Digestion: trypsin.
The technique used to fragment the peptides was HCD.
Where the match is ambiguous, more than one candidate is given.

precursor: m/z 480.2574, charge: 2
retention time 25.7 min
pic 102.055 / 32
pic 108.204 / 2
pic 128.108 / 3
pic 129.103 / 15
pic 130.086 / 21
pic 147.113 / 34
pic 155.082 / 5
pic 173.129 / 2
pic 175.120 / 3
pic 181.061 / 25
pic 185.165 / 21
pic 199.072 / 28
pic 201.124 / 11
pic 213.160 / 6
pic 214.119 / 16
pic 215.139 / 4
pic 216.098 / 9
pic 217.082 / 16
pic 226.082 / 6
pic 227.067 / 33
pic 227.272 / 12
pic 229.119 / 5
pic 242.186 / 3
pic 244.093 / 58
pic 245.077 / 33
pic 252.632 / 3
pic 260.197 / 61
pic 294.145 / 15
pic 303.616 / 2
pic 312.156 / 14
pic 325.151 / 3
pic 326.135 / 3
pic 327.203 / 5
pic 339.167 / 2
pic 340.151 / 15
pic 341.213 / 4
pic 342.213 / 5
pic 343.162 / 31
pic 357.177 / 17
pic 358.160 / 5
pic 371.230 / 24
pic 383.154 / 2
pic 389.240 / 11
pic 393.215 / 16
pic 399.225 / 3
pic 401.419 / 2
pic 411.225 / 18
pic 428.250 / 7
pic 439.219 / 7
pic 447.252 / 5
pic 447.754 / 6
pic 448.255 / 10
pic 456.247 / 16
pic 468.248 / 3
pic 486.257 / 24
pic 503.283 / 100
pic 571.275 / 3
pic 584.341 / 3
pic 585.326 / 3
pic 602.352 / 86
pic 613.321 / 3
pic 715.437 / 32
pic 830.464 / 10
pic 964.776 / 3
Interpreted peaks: 147.113 (y1) | 260.197 (y2) | 389.240 (y3) | 503.283 (y4) | 602.352 (y5) | 715.437 (y6) | 830.464 (y7) | 245.077 (b2) | 358.160 (b3) | 571.275 (b5) | 129.103 (y1-H2O) | 130.086 (y1-NH3) | 242.186 (y2-H2O) | 371.230 (y3-H2O) | 486.257 (y4-NH3) | 584.341 (y5-H2O) | 585.326 (y5-NH3) | 227.067 (b2-H2O) | 340.151 (b3-H2O) | 439.219 (b4-H2O) | 102.055 (a1) | 217.082 (a2) | 185.165 (LV-CO internal) | 201.124 (DL-CO internal) | 213.160 (LV internal) | 214.119 (VN internal) | 216.098 (NE-CO internal) | 226.082 (NE-H2O internal) | 229.119 (DL internal) | 244.093 (NE internal) | 325.151 (VNE-H2O internal) | 327.203 (LVN internal) | 339.167 (NEI-H2O internal) | 343.162 (VNE internal) | 357.177 (NEI internal) | 456.247 (LVNE internal)
Leading candidate: EDLVNEIK (prob. 0.99)
Mods: none; Calculated mass: 958.4971 Da; Precursor error: +3.2 ppm; Share of listed intensity explained: 79%; Order taken from the database: none